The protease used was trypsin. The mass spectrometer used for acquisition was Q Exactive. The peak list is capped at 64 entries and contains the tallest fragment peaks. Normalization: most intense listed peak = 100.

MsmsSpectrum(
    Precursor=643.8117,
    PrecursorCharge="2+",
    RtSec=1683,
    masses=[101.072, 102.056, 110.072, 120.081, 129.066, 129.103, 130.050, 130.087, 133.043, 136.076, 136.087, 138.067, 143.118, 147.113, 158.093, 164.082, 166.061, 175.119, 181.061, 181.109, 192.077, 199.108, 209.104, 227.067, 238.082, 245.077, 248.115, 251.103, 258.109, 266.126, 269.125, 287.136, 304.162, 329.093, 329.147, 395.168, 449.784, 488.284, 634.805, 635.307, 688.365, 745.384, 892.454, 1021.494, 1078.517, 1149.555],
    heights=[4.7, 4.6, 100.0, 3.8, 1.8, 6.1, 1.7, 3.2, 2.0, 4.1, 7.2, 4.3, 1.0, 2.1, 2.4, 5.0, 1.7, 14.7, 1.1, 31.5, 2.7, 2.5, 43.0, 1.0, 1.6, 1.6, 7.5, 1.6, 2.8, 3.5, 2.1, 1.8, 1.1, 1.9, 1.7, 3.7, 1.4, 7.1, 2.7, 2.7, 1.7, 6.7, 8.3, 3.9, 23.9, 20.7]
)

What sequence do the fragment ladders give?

Neutral precursor mass: 1285.609 Da, from m/z 643.8117 at charge 2+.

y series, C-terminal end first, starting from the mass of water plus a proton (19.018):
y1 175.119: +156.101 = R
y2 304.162: +129.043 = E
y4 488.284: +184.122 = possibly A + L/I (order not shown)
y6 688.365: +200.081 = possibly A + E (order not shown)
y7 745.384: +57.019 = G
y8 892.454: +147.070 = F
y9 1021.494: +129.040 = E
y10 1078.517: +57.023 = G
y11 1149.555: +71.038 = A
How far from the last y ion to MH+? 137.06 = H

b ladder, starting at 1.007 for a proton, read from the N-terminus:
b2 209.104: +208.097 = possibly A + H (order not shown)
b3 266.126: +57.022 = G
b4 395.168: +129.042 = E

These singly charged ions give only part of the sequence: HAGEFG[200.081][184.122]ER.

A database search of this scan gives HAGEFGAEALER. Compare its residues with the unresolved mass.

The gap of 200.081 is AE, calculated 200.080.
The gap of 184.122 is AL, calculated 184.121.
Whole peptide: calculated 1285.605 Da, measured 1285.609.

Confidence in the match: 99%
Annotation: 101.07 [int(AG-CO)] | 102.06 [imm(E)] | 110.07 [imm(H)] | 120.08 [imm(F)] | 129.07 [int(AG)] | 158.09 [y_1-NH3] | 175.12 [y_1] | 181.11 [a_2] | 209.10 [b_2] | 248.12 [b_3-H2O] | 258.11 [int(AGE)] | 266.13 [b_3] | 287.14 [y_2-NH3] | 304.16 [y_2] | 329.15 [int(GAEA)] | 395.17 [b_4] | 488.28 [y_4] | 634.81 [precursor-H2O++] | 635.31 [precursor-H2O++ 13C] | 688.37 [y_6] | 745.38 [y_7] | 892.45 [y_8] | 1021.49 [y_9] | 1078.52 [y_10] | 1149.56 [y_11]